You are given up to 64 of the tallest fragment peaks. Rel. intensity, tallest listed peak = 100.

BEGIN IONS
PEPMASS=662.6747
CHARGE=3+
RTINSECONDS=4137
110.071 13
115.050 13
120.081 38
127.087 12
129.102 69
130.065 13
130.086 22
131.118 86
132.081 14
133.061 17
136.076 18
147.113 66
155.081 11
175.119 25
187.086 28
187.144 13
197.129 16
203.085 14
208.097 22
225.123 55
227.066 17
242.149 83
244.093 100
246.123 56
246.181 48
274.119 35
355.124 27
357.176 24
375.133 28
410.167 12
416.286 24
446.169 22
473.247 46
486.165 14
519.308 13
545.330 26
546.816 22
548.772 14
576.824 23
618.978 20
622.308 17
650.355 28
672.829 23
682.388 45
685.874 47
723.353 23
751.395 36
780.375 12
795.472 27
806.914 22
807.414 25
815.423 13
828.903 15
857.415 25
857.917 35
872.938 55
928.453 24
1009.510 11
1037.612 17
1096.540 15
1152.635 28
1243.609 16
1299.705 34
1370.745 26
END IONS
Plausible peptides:
1) LQDQMAFDK(+114.04)LHEGIVK	99%
Mods: a diglycine remnant of ubiquitin on K9 | Elemental formula: C87H140N24O27S | Protein match: Transaldolase (A0A0F7SQE1) | Protein's organism: Phaffia rhodozyma | Measured neutral mass: 1985.002 Da | Cleavage: one end was not made by the enzyme | Stretches of unproven order: L1-Q2, G13-I14
Assigned peaks: 244.093 -> internal-QD, 242.149 -> b2+, 129.102 -> y1-H2O+, 147.113 -> y1+, 225.123 -> b2-NH3+, 872.938 -> y14++, 246.181 -> y2+, 685.874 -> y11++, 682.388 -> y6+, 120.081 -> imm F, 751.395 -> y12++, 1299.705 -> y10+, 650.355 -> y10++, 375.133 -> internal-DQM, 1152.635 -> y9+, 795.472 -> y7+, 1370.745 -> y11+, 545.330 -> y5+, 807.414 -> y13-NH3++ iso1, 416.286 -> y4+, 928.453 -> y15-NH3++, 357.176 -> b3+, 576.824 -> y9++, 130.086 -> y1-NH3+, 446.169 -> internal-DQMA, 806.914 -> y13-NH3++, 1037.612 -> y8+, 203.085 -> internal-MA, 815.423 -> y13++, 110.071 -> imm H, 519.308 -> y8++

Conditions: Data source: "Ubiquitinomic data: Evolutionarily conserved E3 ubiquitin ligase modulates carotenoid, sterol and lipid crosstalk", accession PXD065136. The sample comes from Phaffia rhodozyma. The study asks how the E3 ubiquitin ligase PTR1 regulates carotenoid, sterol and lipid metabolism in the astaxanthin-producing yeast Xanthophyllomyces dendrorhous. Ubiquitinated peptides from wild-type strain CBS 6938 cells were compared with those from a PTR1-disrupted mutant. Recorded for this sample: strain: CBS 6938; genotype: wild type; material: cells; time: 12 h culture; extract: K-ε-GG ubiquitin remnant peptide enrichment. Enzyme used for proteolysis: trypsin. The peptide ions were fragmented by HCD; the mass spectrometer was Q Exactive HF-X.